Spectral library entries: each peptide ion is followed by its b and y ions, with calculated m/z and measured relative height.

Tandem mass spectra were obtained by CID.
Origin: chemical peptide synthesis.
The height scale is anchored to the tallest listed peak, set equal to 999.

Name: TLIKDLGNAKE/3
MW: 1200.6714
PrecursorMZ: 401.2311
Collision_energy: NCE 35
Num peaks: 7
215.139 90 b2
328.223 10 b3
437.735 50 y8^2+
461.235 10 y4
494.277 999 y9^2+
518.257 10 y5
550.819 20 y10^2+

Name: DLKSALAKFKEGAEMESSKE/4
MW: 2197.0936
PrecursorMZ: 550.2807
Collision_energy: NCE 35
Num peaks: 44
229.118 43 b2
258.145 22 b5^2+
276.155 65 y2
355.655 65 y6^2+
363.187 43 y3
414.253 43 b8^2+
420.176 65 y7^2+
444.245 87 b4
450.219 391 y4
453.926 65 b13^3+
457.875 65 y12^3+
484.205 43 y9^2+
487.787 130 b9^2+
496.940 152 b14^3+
500.573 195 y13^3+
515.282 326 b5
524.252 130 y14^3+
540.620 217 b15^3+
561.947 43 y15^3+
579.262 304 y5
583.634 174 b16^3+
585.626 43 y16^3+
612.774 130 y11^2+
614.636 195 y17^3+
616.356 87 b11^2+
628.366 130 b6
641.656 65 b18^3+
644.867 43 b12^2+
657.335 999 y18^3+
680.385 65 b13^2+
686.308 326 y12^2+
695.030 87 y19^3+
699.404 152 b7
710.303 348 y6
744.906 130 b14^2+
750.356 217 y13^2+
785.875 43 y14^2+
810.427 87 b15^2+
827.499 22 b8
839.345 87 y7
874.948 65 b16^2+
918.464 43 b17^2+
921.451 65 y17^2+
961.980 109 b18^2+

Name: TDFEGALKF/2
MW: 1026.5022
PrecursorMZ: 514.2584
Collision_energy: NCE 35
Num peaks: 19
166.086 419 y1
217.082 215 b2
239.655 21 y4^2+
294.181 344 y2
364.150 86 b3
406.221 107 y7^2+
407.265 107 y3
431.719 376 b8^2+
463.735 21 y8^2+
478.302 129 y4
493.193 236 b4
535.324 311 y5
550.214 21 b5
621.251 161 b6
664.366 161 y6
734.336 763 b7
811.435 612 y7
862.430 999 b8
926.462 32 y8

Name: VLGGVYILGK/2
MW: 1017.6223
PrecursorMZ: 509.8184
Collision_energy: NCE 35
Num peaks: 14
204.134 26 y2
213.160 256 b2
317.218 26 y3
346.721 845 y6^2+
375.231 717 y7^2+
426.271 77 b5
460.284 77 y9^2+
589.334 230 b6
593.366 179 y5
692.434 26 y6
749.456 51 y7
806.477 999 y8
815.503 51 b8
919.561 51 y9

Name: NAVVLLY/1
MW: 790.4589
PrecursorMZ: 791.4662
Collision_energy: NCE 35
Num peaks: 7
285.156 60 b3
384.224 100 b4
408.249 20 y3
497.308 300 b5
507.318 50 y4
606.386 10 y5
610.392 999 b6

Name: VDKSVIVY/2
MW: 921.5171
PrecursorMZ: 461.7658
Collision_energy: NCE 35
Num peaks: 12
182.081 509 y1
215.103 30 b2
281.150 240 y2
343.198 10 b3
371.229 90 b7^2+
394.234 50 y3
430.230 10 b4
529.298 70 b5
642.382 350 b6
708.429 90 y6
741.451 999 b7
823.456 20 y7

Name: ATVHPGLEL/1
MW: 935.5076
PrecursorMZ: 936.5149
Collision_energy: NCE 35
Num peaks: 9
409.219 410 b4
506.272 20 b5
528.303 839 y5
563.294 60 b6
665.362 270 y6
676.378 629 b7
764.430 40 y7
805.420 999 b8
865.478 30 y8

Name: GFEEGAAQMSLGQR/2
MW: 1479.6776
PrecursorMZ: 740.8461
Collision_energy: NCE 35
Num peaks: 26
303.178 90 y2
334.140 50 b3
360.199 669 y3
445.729 10 y8^2+
463.182 100 b4
473.283 559 y4
520.204 40 b5
560.315 939 y5
574.280 210 y11^2+
591.241 360 b6
638.801 300 y12^2+
662.278 410 b7
691.356 859 y6
712.335 30 y13^2+
790.337 330 b8
819.414 779 y7
890.451 999 y8
921.377 579 b9
961.488 260 y9
1008.409 340 b10
1018.510 539 y10
1121.493 539 b11
1147.552 190 y11
1178.515 130 b12
1276.595 20 y12
1306.573 240 b13

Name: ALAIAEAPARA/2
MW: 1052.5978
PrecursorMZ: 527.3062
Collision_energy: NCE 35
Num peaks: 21
185.128 110 b2
246.156 20 y2
256.166 290 b3
317.193 20 y3
343.185 20 y7^2+
369.250 310 b4
399.727 90 y8^2+
414.246 909 y4
435.246 150 y9^2+
440.287 340 b5
482.782 669 b10^2+
485.283 450 y5
491.788 90 y10^2+
569.329 300 b6
614.326 629 y6
640.366 609 b7
685.363 999 y7
737.419 20 b8
798.447 210 y8
808.456 20 b9
869.484 160 y9